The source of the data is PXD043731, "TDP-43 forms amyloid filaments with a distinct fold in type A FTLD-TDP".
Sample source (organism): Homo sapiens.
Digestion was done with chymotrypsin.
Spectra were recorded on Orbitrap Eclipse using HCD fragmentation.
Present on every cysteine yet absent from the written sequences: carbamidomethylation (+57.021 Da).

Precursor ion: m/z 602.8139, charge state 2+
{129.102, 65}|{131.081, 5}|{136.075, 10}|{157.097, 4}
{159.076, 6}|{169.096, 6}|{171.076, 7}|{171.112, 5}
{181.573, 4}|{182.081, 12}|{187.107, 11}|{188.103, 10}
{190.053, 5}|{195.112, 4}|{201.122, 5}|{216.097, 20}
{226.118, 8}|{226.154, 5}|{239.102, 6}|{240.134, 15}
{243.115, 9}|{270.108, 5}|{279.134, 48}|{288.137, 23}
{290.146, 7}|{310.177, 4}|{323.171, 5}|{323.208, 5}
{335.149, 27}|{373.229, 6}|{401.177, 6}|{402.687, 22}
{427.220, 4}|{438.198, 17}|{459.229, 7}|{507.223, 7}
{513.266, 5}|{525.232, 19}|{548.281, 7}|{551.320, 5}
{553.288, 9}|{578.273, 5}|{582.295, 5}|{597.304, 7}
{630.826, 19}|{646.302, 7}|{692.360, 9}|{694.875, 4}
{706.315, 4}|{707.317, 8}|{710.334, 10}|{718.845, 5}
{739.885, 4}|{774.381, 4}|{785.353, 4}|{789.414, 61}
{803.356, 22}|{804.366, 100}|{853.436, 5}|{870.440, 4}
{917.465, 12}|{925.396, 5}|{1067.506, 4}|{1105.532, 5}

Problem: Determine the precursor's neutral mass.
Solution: It comes to 1203.613 Da, via (m/z − 1.00728) × 2.

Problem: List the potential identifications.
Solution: ASEKPPKDLGY [high, 99%]

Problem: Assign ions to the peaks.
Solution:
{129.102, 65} [n/a]|{131.081, 5} [a2]|{136.075, 10} [immonium Y]|{157.097, 4} [n/a]
{159.076, 6} [b2]|{169.096, 6} [n/a]|{171.076, 7} [n/a]|{171.112, 5} [n/a]
{181.573, 4} [n/a]|{182.081, 12} [y1]|{187.107, 11} [n/a]|{188.103, 10} [n/a]
{190.053, 5} [n/a]|{195.112, 4} [n/a]|{201.122, 5} [n/a]|{216.097, 20} [n/a]
{226.118, 8} [n/a]|{226.154, 5} [n/a]|{239.102, 6} [y2]|{240.134, 15} [n/a]
{243.115, 9} [n/a]|{270.108, 5} [b3-H2O]|{279.134, 48} [n/a]|{288.137, 23} [n/a]
{290.146, 7} [n/a]|{310.177, 4} [n/a]|{323.171, 5} [n/a]|{323.208, 5} [n/a]
{335.149, 27} [n/a]|{373.229, 6} [n/a]|{401.177, 6} [n/a]|{402.687, 22} [n/a]
{427.220, 4} [b8++]|{438.198, 17} [n/a]|{459.229, 7} [n/a]|{507.223, 7} [n/a]
{513.266, 5} [b5]|{525.232, 19} [n/a]|{548.281, 7} [n/a]|{551.320, 5} [n/a]
{553.288, 9} [n/a]|{578.273, 5} [n/a]|{582.295, 5} [n/a]|{597.304, 7} [n/a]
{630.826, 19} [n/a]|{646.302, 7} [n/a]|{692.360, 9} [y6]|{694.875, 4} [n/a]
{706.315, 4} [n/a]|{707.317, 8} [n/a]|{710.334, 10} [n/a]|{718.845, 5} [n/a]
{739.885, 4} [n/a]|{774.381, 4} [n/a]|{785.353, 4} [n/a]|{789.414, 61} [y7]
{803.356, 22} [n/a]|{804.366, 100} [n/a]|{853.436, 5} [b8]|{870.440, 4} [n/a]
{917.465, 12} [n/a]|{925.396, 5} [n/a]|{1067.506, 4} [n/a]|{1105.532, 5} [n/a]

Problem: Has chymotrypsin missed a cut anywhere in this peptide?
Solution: Missed after L9; count 1.

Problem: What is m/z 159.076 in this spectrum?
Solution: The signal at m/z 159.076 is annotated b2: the first 2 residues (AS), charge 1+.

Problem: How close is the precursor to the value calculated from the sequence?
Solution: Theory gives m/z 602.8141; the error is then -0.3 ppm.